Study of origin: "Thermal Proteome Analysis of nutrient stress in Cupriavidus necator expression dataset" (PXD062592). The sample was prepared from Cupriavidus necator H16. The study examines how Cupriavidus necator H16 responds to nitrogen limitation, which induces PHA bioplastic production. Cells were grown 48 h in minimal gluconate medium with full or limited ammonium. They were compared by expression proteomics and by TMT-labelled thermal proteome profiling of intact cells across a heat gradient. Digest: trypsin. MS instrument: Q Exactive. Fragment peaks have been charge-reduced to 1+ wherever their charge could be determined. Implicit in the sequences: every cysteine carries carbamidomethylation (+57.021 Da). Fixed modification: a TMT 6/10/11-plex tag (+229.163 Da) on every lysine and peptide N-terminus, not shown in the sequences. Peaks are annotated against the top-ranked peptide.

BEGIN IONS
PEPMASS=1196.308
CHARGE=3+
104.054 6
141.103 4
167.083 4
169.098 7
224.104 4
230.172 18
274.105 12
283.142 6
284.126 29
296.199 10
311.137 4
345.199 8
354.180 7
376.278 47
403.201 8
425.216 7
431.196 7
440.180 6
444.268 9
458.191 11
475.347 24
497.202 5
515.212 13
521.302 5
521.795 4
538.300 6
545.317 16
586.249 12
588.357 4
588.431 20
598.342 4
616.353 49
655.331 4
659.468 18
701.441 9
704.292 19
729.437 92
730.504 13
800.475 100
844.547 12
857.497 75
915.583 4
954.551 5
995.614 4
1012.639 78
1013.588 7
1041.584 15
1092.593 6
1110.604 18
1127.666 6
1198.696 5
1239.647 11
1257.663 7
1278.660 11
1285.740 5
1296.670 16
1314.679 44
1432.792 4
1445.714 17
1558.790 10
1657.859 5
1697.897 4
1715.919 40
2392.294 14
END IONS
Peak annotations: 104.054 -> immonium M; 141.103 -> int(PA-CO); 169.098 -> int(PA); 230.172 -> whole tag; 274.105 -> int(SEG); 283.142 -> int(PAN); 284.126 -> int(PAD); 345.199 -> b1; 354.180 -> int(PANA); 376.278 -> y1; 425.216 -> int(PANAA); 431.196 -> int(EGML); 444.268 -> b2; 458.191 -> int(PSSEG); 475.347 -> y2; 538.300 -> int(PANAAL); 545.317 -> b3; 588.357 -> a4; 588.431 -> y3; 598.342 -> b4-H2O; 616.353 -> b4; 659.468 -> y4; 701.441 -> a5; 729.437 -> b5; 730.504 -> y5; 800.475 -> b6; 844.547 -> y6; 857.497 -> b7; 915.583 -> y7; 954.551 -> b8; 995.614 -> y8-NH3; 1012.639 -> y8; 1013.588 -> a9; 1041.584 -> b9; 1110.604 -> b10-H2O; 1127.666 -> y9; 1198.696 -> y10; 1239.647 -> b11-H2O; 1257.663 -> b11; 1285.740 -> y11; 1296.670 -> b12-H2O; 1314.679 -> b12; 1432.792 -> y12; 1445.714 -> b13; 1558.790 -> b14; 1657.859 -> b15; 1697.897 -> y15-H2O; 1715.919 -> y15
Suggested sequence: DVTAIAGPSSEGMLVTLPADFSADPANAALVK
Reliability: 0.99
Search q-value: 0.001
Protein's organism: Cupriavidus necator
Stretches of unproven order: S10-E11, T16-L17, P18-D20